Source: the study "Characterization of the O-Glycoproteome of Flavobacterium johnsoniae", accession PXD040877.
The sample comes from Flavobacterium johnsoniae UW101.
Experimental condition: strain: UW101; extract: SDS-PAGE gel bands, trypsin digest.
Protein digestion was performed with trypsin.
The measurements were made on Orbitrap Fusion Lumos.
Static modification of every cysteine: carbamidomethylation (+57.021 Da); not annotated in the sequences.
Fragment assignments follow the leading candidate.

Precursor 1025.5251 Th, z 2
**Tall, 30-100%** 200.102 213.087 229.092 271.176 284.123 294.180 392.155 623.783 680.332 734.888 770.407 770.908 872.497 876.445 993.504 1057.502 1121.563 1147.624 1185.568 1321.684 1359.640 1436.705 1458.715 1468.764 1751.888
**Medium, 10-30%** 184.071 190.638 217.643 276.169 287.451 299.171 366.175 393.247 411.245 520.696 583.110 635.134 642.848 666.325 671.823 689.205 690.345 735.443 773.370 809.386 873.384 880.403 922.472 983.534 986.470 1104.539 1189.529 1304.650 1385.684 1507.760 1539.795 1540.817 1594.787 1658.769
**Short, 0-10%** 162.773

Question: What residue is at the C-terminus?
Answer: Lysine, K.

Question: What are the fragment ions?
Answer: 294.18 y2, 393.25 y3, 735.44 y7, 872.50 y8, 1147.62 y10, 642.85 y11(2+), 1468.76 y13, 734.89 y13(2+), 1539.80 y14, 770.41 y14(2+), 1751.89 y16, 876.45 y16(2+), 200.10 b3, 299.17 b4, 276.17 y2-H2O, 983.53 y9-NH3, 271.18 a4, 284.12 int PDA, 770.91 y14(2+) 13C

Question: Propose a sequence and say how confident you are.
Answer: {"AAGVPDAPSHFQHTAGLVFK": "secure, 99%"}

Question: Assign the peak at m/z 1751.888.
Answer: The peak at m/z 1751.888 is assigned to y16, which represents the last 16 residues (PDAPSHFQHTAGLVFK), charge 1+.

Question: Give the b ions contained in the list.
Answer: b3 and b4.

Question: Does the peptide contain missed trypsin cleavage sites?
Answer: No site was missed.

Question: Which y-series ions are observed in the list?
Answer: y2, y3, y7, y8, y10, y11, y13, y14 and y16.